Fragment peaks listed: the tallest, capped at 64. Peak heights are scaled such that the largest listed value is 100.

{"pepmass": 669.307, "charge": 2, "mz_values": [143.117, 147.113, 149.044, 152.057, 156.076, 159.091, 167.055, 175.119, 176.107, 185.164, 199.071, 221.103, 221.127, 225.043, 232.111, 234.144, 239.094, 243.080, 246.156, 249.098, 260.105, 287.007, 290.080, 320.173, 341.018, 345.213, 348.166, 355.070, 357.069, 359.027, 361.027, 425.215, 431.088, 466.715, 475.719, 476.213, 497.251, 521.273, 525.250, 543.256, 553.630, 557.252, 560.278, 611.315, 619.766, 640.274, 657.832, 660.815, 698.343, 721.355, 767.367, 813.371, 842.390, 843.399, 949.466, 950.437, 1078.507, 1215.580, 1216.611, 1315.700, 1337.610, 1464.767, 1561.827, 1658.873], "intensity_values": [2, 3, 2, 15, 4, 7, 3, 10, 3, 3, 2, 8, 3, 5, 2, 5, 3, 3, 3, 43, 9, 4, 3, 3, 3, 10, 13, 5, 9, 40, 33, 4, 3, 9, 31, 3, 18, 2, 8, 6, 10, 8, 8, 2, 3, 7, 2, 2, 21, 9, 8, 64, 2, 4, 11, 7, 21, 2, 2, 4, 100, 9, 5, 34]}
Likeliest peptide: VC(cam)EDLNMLESK
Probability correct: 90%
Alternative assignments: n/a
Calculated monoisotopic mass: 1336.6003 Da
Protein match: Propionyl-CoA carboxylase beta chain, mitochondrial (pccb-1, Q20676)
Protein positions: 512-522
Precursor neutral mass: 1336.599 Da
Order not shown by the fragments: D4-L5, N6-E9
Assigned peaks: y1 = 147.11; a2 = 232.11; y2 = 234.14; b2 = 260.11; y10 2+ = 619.77; y6 = 721.36; y8 = 949.47; y9 = 1078.51; p = 1337.61

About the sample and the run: Source organism: Caenorhabditis elegans. The sample: material: whole worm lysate, RNA bait pulldown; time: gravid adult; medium: NGM plates with E. coli HB101. Proteolysis was carried out with trypsin. Acquisition was done on Q Exactive. Where isotope peaks gave a fragment's charge, it was converted to its singly charged m/z.